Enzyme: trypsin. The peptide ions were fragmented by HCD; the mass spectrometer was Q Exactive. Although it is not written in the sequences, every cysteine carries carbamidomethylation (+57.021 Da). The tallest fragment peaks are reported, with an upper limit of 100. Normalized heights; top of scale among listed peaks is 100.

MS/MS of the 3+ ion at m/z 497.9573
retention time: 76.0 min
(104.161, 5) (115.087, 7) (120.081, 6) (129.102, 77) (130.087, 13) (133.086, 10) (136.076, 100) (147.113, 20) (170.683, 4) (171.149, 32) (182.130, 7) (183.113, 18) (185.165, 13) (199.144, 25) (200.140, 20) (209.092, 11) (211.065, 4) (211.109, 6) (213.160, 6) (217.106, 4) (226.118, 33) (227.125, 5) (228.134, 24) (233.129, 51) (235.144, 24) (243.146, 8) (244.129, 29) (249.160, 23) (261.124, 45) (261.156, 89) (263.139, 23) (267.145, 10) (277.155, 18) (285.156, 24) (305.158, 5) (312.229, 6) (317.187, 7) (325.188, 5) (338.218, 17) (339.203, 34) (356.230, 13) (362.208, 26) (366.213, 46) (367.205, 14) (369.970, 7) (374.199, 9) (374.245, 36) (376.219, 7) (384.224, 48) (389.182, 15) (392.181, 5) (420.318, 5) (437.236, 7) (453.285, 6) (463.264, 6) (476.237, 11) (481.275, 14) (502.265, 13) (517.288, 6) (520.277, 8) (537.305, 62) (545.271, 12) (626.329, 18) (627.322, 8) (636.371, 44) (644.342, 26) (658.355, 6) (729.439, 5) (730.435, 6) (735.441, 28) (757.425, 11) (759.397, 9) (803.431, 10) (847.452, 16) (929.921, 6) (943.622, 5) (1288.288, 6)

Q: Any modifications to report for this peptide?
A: No, there is none to report.

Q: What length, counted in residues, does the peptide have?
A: Length: 13 residues.

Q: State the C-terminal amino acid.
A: K (lysine).

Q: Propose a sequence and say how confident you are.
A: QVGVPYIVVYLNK
How sure: near certain

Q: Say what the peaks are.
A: {"129.102": "y1-H2O", "130.087": "y1-NH3", "136.076": "imm(Y)", "147.113": "y1", "171.149": "int(VV-CO)", "185.165": "int(IV-CO)", "199.144": "int(VV)", "200.140": "a2", "211.109": "b2-NH3", "213.160": "int(IV)", "228.134": "b2", "233.129": "int(PY-CO)", "235.144": "int(VY-CO)", "243.146": "y2-H2O", "244.129": "y2-NH3", "249.160": "int(YI-CO)", "261.124": "int(PY)", "261.156": "y2", "263.139": "int(VY)", "267.145": "b3-H2O", "277.155": "int(YI)", "285.156": "b3", "312.229": "int(IVV)", "356.230": "y3-H2O", "362.208": "int(VVY)", "366.213": "b4-H2O", "384.224": "b4", "453.285": "a5", "463.264": "b5-H2O", "481.275": "b5", "520.277": "y4-NH3", "537.305": "y4", "626.329": "b6-H2O", "636.371": "y5", "644.342": "b6", "735.441": "y6", "757.425": "b7"}